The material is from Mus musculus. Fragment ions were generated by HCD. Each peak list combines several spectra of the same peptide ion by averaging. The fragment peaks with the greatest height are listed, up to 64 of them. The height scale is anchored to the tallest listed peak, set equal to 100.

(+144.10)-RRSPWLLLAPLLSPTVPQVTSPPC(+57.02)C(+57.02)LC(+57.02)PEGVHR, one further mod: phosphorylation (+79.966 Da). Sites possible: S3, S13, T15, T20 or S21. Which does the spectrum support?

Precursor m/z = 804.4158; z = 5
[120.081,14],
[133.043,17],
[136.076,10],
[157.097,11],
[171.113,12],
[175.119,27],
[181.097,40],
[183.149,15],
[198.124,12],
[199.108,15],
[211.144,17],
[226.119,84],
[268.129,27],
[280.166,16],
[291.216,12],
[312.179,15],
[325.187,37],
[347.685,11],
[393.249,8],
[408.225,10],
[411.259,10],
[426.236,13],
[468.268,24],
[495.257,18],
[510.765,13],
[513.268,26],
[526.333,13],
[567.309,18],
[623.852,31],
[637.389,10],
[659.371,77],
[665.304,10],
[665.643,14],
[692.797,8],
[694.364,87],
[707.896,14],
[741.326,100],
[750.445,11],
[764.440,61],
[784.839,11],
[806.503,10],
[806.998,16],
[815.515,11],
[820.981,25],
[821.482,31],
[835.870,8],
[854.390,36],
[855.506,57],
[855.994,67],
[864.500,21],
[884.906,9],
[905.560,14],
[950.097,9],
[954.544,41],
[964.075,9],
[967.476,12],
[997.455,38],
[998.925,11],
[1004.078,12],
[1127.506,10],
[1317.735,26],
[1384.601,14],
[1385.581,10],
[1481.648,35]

It sits on S3: (+144.10)-RRS(+79.97)PWLLLAPLLSPTVPQVTSPPC(+57.02)C(+57.02)LC(+57.02)PEGVHR. Putting the modification on S3 matches b8 2+ at 623.852, b9 2+ at 659.371 and b11 2+ at 764.440; putting it on S13 does not. Ion evidence (b8 2+ at 623.852, b9 2+ at 659.371 and b11 2+ at 764.440) fits S3, not T15. With the modification on S3 there is a fit to b9 2+ at 659.371, b11 2+ at 764.440 and y17 2+ at 997.455; with it on T20 there is not.

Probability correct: 99%
Peak labels: 175.12: y1, 312.18: y2, 468.27: y4, 694.36: y6, 347.69: y6 2+, 854.39: y7, 967.48: y8, 1127.51: y9, 1384.60: y11, 692.80: y11 2+, 1481.65: y12, 741.33: y12 2+, 784.84: y13 2+, 884.91: y15 2+, 997.46: y17 2+, 665.30: y17 3+, 510.77: b6 2+, 567.31: b7 2+, 623.85: b8 2+, 1317.74: b9, 659.37: b9 2+, 707.90: b10 2+, 764.44: b11 2+, 820.98: b12 2+, 864.50: b13 2+, 526.33: b3-H3PO4, 815.52: b13-H3PO4 2+, 954.54: b15-H2O 2+, 1004.08: b16-H2O 2+, 157.10: internal GV, 171.11: internal PT-CO, 181.10: internal PT-H2O, 183.15: internal PL-CO, 198.12: internal PQ-CO, 199.11: internal PT, 211.14: internal PL, 226.12: internal PQ, 325.19: internal VPQ, 411.26: internal PLLS, 426.24: internal TVPQ, 513.27: internal PQVTS, 133.04: imm(C(cam)), 665.64: y17 3+ isotope, 821.48: b12 2+ isotope, 1385.58: y11 isotope